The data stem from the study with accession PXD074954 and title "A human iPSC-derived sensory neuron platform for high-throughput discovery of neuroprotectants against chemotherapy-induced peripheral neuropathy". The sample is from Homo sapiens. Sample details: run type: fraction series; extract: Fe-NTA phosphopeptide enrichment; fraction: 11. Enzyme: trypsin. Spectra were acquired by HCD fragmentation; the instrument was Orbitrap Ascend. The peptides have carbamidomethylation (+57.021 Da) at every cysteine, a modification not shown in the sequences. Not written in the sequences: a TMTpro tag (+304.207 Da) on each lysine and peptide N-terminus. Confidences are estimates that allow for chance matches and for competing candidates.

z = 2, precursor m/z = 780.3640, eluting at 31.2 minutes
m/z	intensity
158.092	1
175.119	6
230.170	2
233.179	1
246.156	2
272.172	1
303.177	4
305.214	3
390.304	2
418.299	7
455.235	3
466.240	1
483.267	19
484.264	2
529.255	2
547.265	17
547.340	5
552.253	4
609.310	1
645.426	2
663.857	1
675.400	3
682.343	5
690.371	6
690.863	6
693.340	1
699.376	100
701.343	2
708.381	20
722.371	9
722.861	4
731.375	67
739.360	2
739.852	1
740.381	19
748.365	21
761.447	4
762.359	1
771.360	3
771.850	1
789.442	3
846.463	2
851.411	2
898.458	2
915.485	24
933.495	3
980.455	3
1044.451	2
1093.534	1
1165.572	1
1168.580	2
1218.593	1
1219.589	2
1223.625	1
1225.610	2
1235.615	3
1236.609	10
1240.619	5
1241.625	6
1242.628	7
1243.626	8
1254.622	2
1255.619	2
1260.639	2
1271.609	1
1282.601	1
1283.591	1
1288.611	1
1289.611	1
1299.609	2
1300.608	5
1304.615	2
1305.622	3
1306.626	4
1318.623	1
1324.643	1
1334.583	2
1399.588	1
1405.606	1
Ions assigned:
175.12	y1
246.16	y2
303.18	y3
547.27	y5
418.30	b1
547.34	b2
675.40	b3
789.44	b4
846.46	b5
158.09	y1-NH3
483.27	y5-CH4SO
1044.45	y10-H3PO4
915.49	b6-H3PO4
390.30	a1
761.45	a4
731.38	precursor-H3PO4++
748.37	precursor-CH4SO++
771.36	precursor-H2O++
771.85	precursor-NH3++
305.21	intact tag
Sequence: LEQNGS[Phospho]PM[Oxidation]GAR
How sure: near certain, 99%
Elemental formula: C54[13C]7H104N17[15N]2O24PS; Calculated monoisotopic mass: 1558.7135 Da; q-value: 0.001; Protein match: DNA-binding protein SATB2 (SATB2, Q9UPW6); Species: Homo sapiens; Observed mass: 1558.713 Da